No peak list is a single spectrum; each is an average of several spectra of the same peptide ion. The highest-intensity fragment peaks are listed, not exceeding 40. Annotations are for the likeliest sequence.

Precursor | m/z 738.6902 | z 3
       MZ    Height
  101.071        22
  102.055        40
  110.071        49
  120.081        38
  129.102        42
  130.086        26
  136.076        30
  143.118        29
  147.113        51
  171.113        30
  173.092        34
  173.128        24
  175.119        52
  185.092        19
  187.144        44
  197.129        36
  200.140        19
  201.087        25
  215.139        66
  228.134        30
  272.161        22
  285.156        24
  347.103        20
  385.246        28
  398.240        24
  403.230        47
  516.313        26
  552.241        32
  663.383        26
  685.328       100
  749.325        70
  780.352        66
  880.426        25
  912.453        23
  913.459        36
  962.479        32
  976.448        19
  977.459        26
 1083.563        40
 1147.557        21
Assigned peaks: imm E at 102.055, imm H at 110.071, imm F at 120.081, y1-H2O at 129.102, y1-NH3 at 130.086, a2 at 143.118, y1 at 147.113, b2 at 171.113, y2-H2O at 200.140, a3 at 272.161, y4 at 403.230, y5 at 516.313, b5 at 552.241, y6 at 663.383, b7 at 780.352, y16-H2O++ at 880.426
Top candidate: LGEHN[+0.9840]IDVLEGN[+0.9840]EQ[+0.9840]FINAAK, probable
Modified residues: deamidation on N5, deamidation on N12 and deamidation on Q14
Formula: C96H148N24O36
Order not shown by the fragments: L1-G2, E3-N5, I6-D7, V8-Q14, N17-A19

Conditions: The sample originates from Escherichia coli. How were the ions fragmented? By HCD.